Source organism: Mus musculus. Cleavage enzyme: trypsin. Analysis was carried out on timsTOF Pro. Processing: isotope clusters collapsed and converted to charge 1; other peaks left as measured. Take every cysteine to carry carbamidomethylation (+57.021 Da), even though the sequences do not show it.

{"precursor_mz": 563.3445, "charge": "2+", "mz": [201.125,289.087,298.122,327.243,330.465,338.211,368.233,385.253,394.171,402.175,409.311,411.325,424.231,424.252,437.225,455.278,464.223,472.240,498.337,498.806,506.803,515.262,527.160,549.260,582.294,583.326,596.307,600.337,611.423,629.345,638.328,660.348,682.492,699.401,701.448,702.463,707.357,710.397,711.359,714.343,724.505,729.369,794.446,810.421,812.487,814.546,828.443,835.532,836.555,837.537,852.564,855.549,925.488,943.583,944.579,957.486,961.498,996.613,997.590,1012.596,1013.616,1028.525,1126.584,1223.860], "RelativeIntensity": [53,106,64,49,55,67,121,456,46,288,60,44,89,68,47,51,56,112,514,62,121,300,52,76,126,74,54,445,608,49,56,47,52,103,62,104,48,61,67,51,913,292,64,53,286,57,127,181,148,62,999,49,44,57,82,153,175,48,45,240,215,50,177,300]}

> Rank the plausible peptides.
ICQLLIPLR
Estimated probability: 0.99

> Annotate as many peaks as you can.
368.233 = y3-NH3; 385.253 = y3; 402.175 = b3; 498.337 = y4; 506.803 = y8^2; 515.262 = b4; 611.423 = y5; 724.505 = y6; 835.532 = y7-NH3; 852.564 = y7; 1012.596 = y8

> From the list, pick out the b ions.
b3 and b4.

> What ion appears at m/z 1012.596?
The ion observed at m/z 1012.596 is y8. It represents the last 8 residues (CQLLIPLR), charge 1+.

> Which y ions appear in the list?
y3, y4, y5, y6, y7 and y8.

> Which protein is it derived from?
Zinc finger, MYND domain containing 12 (Zmynd12, A2BGJ5), residues 53 to 61.